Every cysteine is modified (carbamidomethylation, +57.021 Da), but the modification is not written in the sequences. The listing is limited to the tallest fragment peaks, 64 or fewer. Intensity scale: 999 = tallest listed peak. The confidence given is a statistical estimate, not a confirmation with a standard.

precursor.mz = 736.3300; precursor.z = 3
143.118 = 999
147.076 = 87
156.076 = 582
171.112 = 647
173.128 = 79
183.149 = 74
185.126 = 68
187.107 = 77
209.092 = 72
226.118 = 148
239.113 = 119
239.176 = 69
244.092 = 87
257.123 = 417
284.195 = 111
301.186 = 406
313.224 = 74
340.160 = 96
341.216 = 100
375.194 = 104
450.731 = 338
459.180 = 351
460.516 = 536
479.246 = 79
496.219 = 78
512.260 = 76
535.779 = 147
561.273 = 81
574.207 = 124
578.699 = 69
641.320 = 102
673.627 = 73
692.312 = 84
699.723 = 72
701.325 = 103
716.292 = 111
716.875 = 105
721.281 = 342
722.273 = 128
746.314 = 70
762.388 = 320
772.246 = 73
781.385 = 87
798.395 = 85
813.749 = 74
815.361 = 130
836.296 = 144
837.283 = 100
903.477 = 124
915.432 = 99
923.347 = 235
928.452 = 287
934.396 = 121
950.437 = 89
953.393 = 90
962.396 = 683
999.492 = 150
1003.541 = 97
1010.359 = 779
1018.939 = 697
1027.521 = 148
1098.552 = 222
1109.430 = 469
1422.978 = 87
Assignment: GILGYTEHQVVSSDFN[Deamidated]SDTH [fairly high, 90%]
Modifications: deamidation on N16 | Chemical formula: C95H139N25O36 | Precursor mass error: -6.0 ppm | Explained intensity: 56% | Backbone bonds with an ion: 12 of 19 | Protein match: Glyceraldehyde-3-phosphate dehydrogenase (GAPDH, P04406) | Protein positions: 272-291 | Neutral mass: 2205.968 Da
What each peak is: 156.076 [y1], 257.123 [y2], 459.180 [y4], 574.207 [y5], 721.281 [y6], 836.296 [y7], 1010.359 [y9], 1109.430 [y10], 962.396 [y17(2+)], 1018.939 [y18(2+)], 171.112 [b2], 284.195 [b3], 341.216 [b4], 999.492 [b9], 1098.552 [b10], 239.113 [y2-H2O], 953.393 [y17-H2O(2+)], 143.118 [a2], 313.224 [a4], 187.107 [internal VS]

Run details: Sample organism: Homo sapiens. Recorded for this sample: strain: U2OS; material: whole cell lysate; method: SILAC (light vs heavy arginine), Q Exactive Top10 DDA. Fragmentation technique: HCD.